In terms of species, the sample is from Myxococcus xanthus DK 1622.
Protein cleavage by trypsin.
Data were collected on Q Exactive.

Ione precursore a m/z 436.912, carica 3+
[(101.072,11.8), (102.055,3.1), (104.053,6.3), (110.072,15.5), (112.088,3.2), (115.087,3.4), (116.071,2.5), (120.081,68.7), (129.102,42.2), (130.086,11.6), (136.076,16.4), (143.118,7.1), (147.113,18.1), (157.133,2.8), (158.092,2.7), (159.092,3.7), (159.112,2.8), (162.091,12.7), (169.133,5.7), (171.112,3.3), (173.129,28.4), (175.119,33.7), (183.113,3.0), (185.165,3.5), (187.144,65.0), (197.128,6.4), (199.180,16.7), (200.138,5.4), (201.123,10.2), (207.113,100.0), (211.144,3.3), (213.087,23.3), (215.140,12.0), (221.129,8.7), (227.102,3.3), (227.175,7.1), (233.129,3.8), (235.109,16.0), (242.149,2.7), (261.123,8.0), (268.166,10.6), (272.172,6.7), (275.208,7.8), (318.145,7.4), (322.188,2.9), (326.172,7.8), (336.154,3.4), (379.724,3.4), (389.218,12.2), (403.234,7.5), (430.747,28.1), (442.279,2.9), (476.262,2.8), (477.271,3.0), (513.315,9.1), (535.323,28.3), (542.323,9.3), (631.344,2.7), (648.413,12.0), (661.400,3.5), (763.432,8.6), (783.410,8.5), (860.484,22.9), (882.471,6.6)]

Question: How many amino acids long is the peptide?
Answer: 11 residues long.

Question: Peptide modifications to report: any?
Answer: Modifications to report: none.

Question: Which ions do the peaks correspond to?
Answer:
* 147.113 = y1 +K
* 275.208 = y2 +K
* 535.323 = y4 +PY
* 268.166 = y4^2
* 648.413 = y5 +L
* 763.432 = y6 +D
* 860.484 = y7 +P
* 430.747 = y7^2
* 235.109 = b2 +SF
* 336.154 = b3 +T
* 129.102 = y1-H2O
* 130.086 = y1-NH3
* 318.145 = b3-H2O
* 207.113 = a2
* 187.144 = internal-TL-CO
* 197.128 = internal-TL-H2O
* 211.144 = internal-LP
* 213.087 = internal-PD
* 215.140 = internal-TL
* 233.129 = internal-PY-CO
* 261.123 = internal-PY
* 326.172 = internal-LPD
* 389.218 = internal-PYK
* 120.081 = imm F
* 136.076 = imm Y

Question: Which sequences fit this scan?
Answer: SFTLPDLPYKK - very high, 99%